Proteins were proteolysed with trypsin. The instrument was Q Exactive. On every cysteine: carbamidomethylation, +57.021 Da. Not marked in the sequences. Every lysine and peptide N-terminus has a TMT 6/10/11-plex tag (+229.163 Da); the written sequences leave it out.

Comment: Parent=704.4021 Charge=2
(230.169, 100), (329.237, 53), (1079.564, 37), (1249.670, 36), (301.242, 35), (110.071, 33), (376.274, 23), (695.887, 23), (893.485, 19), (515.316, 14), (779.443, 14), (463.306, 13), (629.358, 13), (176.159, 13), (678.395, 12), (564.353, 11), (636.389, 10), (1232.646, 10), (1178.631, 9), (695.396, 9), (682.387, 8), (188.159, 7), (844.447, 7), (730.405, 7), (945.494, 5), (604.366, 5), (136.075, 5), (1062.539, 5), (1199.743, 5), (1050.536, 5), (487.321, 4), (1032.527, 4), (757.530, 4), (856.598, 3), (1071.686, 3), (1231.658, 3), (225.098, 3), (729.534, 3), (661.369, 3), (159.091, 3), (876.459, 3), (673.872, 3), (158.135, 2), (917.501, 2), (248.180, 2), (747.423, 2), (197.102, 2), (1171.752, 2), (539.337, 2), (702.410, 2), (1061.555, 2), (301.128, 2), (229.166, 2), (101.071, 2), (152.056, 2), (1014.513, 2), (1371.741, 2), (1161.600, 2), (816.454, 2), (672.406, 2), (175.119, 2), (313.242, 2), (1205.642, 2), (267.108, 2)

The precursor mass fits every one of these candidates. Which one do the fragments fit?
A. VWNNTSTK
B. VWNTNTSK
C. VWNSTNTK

(B)

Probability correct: 0.99
Fragment assignments:
| m/z | ion |
|---|---|
| 159.091 | W immonium |
| 230.169 | intact tag |
| 301.128 | internal WN |
| 301.242 | a1 |
| 329.237 | b1 |
| 376.274 | y1 |
| 463.306 | y2 |
| 487.321 | a2 |
| 515.316 | b2 |
| 564.353 | y3 |
| 629.358 | b3 |
| 661.369 | y4-17 |
| 678.395 | y4 |
| 695.396 | precursor-18^2 |
| 695.887 | precursor-17^2 |
| 702.410 | a4 |
| 730.405 | b4 |
| 779.443 | y5 |
| 816.454 | a5 |
| 844.447 | b5 |
| 876.459 | y6-17 |
| 893.485 | y6 |
| 917.501 | a6 |
| 945.494 | b6 |
| 1014.513 | b7-18 |
| 1032.527 | b7 |
| 1061.555 | y7-18 |
| 1062.539 | y7-17 |
| 1079.564 | y7 |